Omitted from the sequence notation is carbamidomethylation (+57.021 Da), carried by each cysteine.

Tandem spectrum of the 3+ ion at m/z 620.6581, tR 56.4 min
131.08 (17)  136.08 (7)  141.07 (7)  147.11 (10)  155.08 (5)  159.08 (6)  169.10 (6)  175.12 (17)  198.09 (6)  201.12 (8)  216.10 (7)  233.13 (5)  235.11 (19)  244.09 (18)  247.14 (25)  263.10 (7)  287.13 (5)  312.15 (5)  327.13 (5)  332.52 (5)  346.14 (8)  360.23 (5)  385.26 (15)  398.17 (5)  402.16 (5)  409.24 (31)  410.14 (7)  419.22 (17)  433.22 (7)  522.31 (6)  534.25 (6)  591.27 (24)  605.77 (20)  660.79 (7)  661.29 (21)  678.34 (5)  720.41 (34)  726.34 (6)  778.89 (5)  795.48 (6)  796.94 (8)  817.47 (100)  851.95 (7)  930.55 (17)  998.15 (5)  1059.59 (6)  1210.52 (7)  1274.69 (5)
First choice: SAQDIANTELPPTHPIR
Reliability: 99%
Formula: C80H130N24O27 | Precursor mass error: -0.7 ppm | Species: Cajanus cajan | Neutral mass: 1858.952 Da | Order not shown by the fragments: S1-A2, I5-A6, N7-T8, P12-T13, P15-I16
Labelled peaks:
a2: 131.08
b2-H2O: 141.07
b2: 159.08
y1: 175.12
int(NT-H2O): 198.09
int(NT): 216.10
int(QD): 244.09
b3: 287.13
y3: 385.26
b4: 402.16
y7++: 409.24
int(PPTH): 433.22
y4: 522.31
y6: 720.41
y7: 817.47
y8: 930.55
y9: 1059.59
y11: 1274.69

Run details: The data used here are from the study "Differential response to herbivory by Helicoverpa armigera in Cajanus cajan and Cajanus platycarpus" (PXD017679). The origin of the sample is Cajanus cajan. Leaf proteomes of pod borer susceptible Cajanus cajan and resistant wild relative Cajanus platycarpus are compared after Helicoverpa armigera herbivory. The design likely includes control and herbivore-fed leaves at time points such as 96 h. Recorded for this sample: material: leaf. The proteins underwent trypsin digestion. Measurements were performed with Q Exactive HF as the instrument.